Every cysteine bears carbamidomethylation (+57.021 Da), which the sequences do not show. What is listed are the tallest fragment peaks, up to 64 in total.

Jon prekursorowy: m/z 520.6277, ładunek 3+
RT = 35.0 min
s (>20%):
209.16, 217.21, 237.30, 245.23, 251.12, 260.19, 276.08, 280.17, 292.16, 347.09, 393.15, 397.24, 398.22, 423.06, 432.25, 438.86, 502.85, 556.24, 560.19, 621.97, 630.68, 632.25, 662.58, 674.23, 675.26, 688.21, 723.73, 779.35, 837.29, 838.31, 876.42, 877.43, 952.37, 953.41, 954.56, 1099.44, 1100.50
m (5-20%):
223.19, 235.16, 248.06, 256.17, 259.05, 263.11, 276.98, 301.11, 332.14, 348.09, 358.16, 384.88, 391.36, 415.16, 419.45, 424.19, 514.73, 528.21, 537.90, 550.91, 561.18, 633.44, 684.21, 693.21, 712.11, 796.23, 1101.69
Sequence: HVGVYKPFLSGISR 99%
Modified residues: none | Formula: C73H114N20O18 | Calculated mass: 1558.8620 Da | Precursor mass error: -0.5 ppm | Explained intensity: 41% | Backbone bonds with an ion: 11 of 13 | Organism: Bacillus subtilis | Observed mass: 1558.861 Da
Annotated peaks: [(876.42, "y8"), (209.16, "a2"), (276.08, "b3-H2O"), (632.25, "y6"), (662.58, "y12²⁺"), (877.43, "y8 iso1"), (779.35, "y7"), (438.86, "y8²⁺"), (260.19, "y5²⁺"), (393.15, "b4"), (502.85, "y9²⁺"), (556.24, "b5"), (423.06, "y11³⁺"), (432.25, "y4"), (712.11, "y13²⁺"), (633.44, "y6 iso1"), (415.16, "y4-NH3"), (528.21, "a5"), (391.36, "b7²⁺"), (684.21, "b6 or b13-H2O²⁺"), (514.73, "precursor-H2O³⁺"), (693.21, "b13²⁺"), (358.16, "y3-NH3")]

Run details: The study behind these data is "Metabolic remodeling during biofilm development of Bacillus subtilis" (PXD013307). In terms of species, the sample is from Bacillus subtilis subsp. subtilis NCIB 3610 = ATCC 6051 = DSM 10. Conditions of this sample: strain: NCIB 3610; material: pellicle biofilm cells; time: 32 h. Digestion: trypsin. Fragment ions were generated by HCD. Fragment tolerance: 0.5 m/z.